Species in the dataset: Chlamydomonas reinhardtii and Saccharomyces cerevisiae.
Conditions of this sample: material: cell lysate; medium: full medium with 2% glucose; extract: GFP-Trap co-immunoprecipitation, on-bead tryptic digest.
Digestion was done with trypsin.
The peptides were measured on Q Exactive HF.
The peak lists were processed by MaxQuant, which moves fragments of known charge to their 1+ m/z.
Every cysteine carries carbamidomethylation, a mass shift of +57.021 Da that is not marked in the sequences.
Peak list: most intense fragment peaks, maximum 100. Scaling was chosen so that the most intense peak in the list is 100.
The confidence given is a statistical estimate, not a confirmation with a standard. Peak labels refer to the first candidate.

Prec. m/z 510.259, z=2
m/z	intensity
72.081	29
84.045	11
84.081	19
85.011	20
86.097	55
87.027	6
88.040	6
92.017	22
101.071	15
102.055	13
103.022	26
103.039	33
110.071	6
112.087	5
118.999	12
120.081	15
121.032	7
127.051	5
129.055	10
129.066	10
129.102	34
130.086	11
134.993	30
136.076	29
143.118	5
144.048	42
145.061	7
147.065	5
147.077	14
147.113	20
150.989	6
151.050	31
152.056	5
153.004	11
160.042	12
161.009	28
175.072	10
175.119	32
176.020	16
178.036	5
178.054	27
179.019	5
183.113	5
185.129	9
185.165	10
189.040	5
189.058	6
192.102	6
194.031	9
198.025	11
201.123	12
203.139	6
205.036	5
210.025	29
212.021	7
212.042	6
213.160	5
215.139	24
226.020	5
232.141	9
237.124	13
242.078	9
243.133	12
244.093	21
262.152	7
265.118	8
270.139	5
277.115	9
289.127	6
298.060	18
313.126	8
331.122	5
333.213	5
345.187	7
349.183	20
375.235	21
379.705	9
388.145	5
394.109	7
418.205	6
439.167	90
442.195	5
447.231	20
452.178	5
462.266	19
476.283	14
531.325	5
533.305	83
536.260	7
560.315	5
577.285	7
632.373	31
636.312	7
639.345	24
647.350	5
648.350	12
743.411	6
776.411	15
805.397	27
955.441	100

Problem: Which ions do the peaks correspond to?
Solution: y1 = 175.119, y2 = 262.152, y3 = 349.183, y4 = 462.266, y5 = 533.305, y6 = 632.373, b2 = 145.061, b4 = 388.145, y7-NH3 = 743.411, b2-H2O = 127.051, b3-H2O = 242.078, Imm-V = 72.081, Imm-Q-NH3 = 84.045, Imm-L/I = 86.097, Imm-D = 88.040, Imm-Q = 101.071, Imm-R-NH3 = 112.087

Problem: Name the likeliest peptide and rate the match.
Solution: GSDQVAISSR
Assignment confidence: very high